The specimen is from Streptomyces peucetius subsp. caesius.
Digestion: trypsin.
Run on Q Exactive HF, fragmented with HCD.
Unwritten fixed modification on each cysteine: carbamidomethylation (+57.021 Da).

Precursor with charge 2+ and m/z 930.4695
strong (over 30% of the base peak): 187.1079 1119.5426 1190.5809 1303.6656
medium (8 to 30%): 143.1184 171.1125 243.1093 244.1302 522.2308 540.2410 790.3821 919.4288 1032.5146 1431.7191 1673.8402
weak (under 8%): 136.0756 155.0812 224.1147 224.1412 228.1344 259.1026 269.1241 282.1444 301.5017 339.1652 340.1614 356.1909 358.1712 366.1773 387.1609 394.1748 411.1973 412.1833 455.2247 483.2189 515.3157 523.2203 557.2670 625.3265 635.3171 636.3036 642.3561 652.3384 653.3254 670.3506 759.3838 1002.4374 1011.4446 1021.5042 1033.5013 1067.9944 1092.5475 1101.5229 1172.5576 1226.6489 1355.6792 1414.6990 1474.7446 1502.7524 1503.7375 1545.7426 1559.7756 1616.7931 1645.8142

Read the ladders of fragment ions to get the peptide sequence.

The 2+ precursor at m/z 930.4695 corresponds to a neutral mass of 1858.924 Da.

The y ladder begins at 19.018 (water plus a proton) and is read from the C-terminus:
y2 187.1079: +168.0901 = a gap (could be A + P, in either order)
y3 244.1302: +57.0223 = G
y? 358.1712: +114.0410 = a gap consistent with N, or G + G
y? 790.3821: +432.2109 = residues not identified by this step
y? 919.4288: +129.0467 = E
y? 1032.5146: +113.0858 = L/I
y? 1119.5426: +87.0280 = S
y? 1190.5809: +71.0383 = A
y? 1303.6656: +113.0847 = L/I
y? 1431.7191: +128.0535 = Q
How far from the last y ion to MH+? 428.21 = residues not identified by this step

b ladder as read from the N-terminus, with a proton (1.007) as the base:
b2 171.1125: +170.1052 = a gap (could be A + V, or G + L/I, in either order)
b3 228.1344: +57.0219 = G
b? 557.2670: +329.1326 = residues not identified by this step
b? 670.3506: +113.0836 = L/I
b? 1226.6489: +556.2983 = residues not identified by this step
b? 1355.6792: +129.0303 = E
b? 1502.7524: +147.0732 = F
b? 1559.7756: +57.0232 = G
b? 1616.7931: +57.0175 = G
Mass difference, last b ion to MH+ minus H2O: 225.13 = a gap (could be K + P, or P + Q, in either order)

b 228.1344 plus y 1431.7191 differs from the neutral mass plus two protons by 201.09 = a gap (could be N + S, in either order)
b 1226.6489 plus y 790.3821 differs from the neutral mass plus two protons by 156.09 = R

That gives [170.1052]G[201.09]QLASLEREFGGG[168.0901]; these steps do not settle the rest. L = Leu or Ile.

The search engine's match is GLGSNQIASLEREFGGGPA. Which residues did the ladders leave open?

GL accounts for the 170.1052 gap (calc. 170.106).
SN accounts for the 201.09 gap (calc. 201.075).
PA accounts for the 168.0901 gap (calc. 168.090).
The whole peptide comes to 1858.917 Da, against 1858.924 measured.

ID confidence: 0.99
Annotated peaks: 187.1079 is y2; 244.1302 is y3; 358.1712 is y5; 790.3821 is y8; 919.4288 is y9; 1032.5146 is y10; 1119.5426 is y11; 1190.5809 is y12; 1303.6656 is y13; 652.3384 is y13^2; 1431.7191 is y14; 171.1125 is b2; 228.1344 is b3; 557.2670 is b6; 670.3506 is b7; 1226.6489 is b12; 1355.6792 is b13; 1502.7524 is b14; 1559.7756 is b15; 1616.7931 is b16; 1673.8402 is b17; 1101.5229 is y11-18; 1172.5576 is y12-18; 1414.6990 is y14-17; 411.1973 is b5-18; 412.1833 is b5-17; 540.2410 is b6-17; 653.3254 is b7-17; 143.1184 is a2; 642.3561 is a7; 155.0812 is int GP; 243.1093 is int NQ; 259.1026 is int GSN; 269.1241 is int GGGP; 356.1909 is int NQI; 387.1609 is int GSNQ